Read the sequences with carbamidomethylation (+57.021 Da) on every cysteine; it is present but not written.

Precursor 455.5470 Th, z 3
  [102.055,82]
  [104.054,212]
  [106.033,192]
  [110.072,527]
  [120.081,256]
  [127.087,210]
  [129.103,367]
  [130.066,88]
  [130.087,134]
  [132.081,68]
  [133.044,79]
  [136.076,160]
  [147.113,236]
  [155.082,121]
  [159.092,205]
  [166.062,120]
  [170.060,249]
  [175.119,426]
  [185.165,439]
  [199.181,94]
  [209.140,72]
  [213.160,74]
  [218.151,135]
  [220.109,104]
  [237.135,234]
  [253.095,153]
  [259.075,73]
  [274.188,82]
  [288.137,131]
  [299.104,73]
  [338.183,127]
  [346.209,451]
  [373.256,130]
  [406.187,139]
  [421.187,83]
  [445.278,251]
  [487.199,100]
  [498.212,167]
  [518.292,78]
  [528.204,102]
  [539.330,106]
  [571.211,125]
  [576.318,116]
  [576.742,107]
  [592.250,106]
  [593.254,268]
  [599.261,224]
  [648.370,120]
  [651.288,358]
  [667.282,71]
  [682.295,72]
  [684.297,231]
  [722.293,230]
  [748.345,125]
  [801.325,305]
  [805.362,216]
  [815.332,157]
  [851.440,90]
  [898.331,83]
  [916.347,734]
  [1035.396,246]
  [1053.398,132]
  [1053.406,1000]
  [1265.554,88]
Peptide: VIVHDSDTCYR
How sure: 99%
Elemental formula: C57H89N17O20S | Theoretical neutral mass: 1363.6190 Da | Intensity explained: 39% | Backbone bonds with an ion: 9 of 10 | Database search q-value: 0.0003 | Neutral mass: 1363.619 Da | Order not shown by the fragments: S6-D7
Matched peaks: imm(H) = 110.072 | imm(C(cam)) = 133.044 | imm(Y) = 136.076 | y1 = 175.119 | a2 = 185.165 | b2 = 213.160 | y2 = 338.183 | y3 = 498.212 | y9^2 = 576.742 | y4 = 599.261 | y6 = 801.325 | y7-18 = 898.331 | y7 = 916.347 | y8-18 = 1035.396 | y8 = 1053.406 | y10 = 1265.554

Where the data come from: Biological source: Enterobacter cloacae. Sample conditions: strain: ATCC 23355; material: cell lysate; extract: streptavidin enrichment of click-labelled proteins. Proteolysis was carried out with trypsin. The peptides were measured on Q Exactive Plus. Fragment peaks have been charge-reduced to 1+ wherever their charge could be determined.